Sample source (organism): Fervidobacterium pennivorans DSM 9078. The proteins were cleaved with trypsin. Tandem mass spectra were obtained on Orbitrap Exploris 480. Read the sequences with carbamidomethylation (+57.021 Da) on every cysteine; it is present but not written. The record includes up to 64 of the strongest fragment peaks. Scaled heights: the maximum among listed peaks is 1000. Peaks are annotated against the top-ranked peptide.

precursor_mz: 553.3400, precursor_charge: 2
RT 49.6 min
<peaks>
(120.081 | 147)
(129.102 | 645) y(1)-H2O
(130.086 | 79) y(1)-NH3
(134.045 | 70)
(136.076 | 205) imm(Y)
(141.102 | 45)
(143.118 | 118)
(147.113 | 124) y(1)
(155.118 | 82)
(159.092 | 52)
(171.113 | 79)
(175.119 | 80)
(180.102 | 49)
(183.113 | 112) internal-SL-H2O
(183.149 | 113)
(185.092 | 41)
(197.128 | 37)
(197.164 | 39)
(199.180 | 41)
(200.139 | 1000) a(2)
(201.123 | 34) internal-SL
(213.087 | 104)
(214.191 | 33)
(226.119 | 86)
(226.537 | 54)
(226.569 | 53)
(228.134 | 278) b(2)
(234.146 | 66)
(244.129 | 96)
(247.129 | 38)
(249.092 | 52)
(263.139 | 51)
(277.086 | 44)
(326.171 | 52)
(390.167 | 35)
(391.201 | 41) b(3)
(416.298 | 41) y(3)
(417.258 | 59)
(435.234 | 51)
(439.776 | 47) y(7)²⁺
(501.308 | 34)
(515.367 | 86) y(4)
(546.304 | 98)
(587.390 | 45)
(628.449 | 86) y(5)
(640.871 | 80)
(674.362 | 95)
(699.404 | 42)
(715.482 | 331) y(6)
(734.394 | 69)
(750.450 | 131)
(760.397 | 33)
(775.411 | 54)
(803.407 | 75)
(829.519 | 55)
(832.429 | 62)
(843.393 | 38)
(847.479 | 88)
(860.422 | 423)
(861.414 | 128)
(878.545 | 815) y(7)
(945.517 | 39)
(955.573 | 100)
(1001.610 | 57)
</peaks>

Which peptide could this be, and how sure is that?
NIYSLVIRK 99%

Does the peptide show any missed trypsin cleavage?
The number of missed sites is 1: after R8.

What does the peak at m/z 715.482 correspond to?
You are looking at y(6) at m/z 715.482, which corresponds to the last 6 residues (SLVIRK), charge 1+.

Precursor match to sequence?
The theoretical m/z is 553.3400, which gives an error of -0.1 ppm.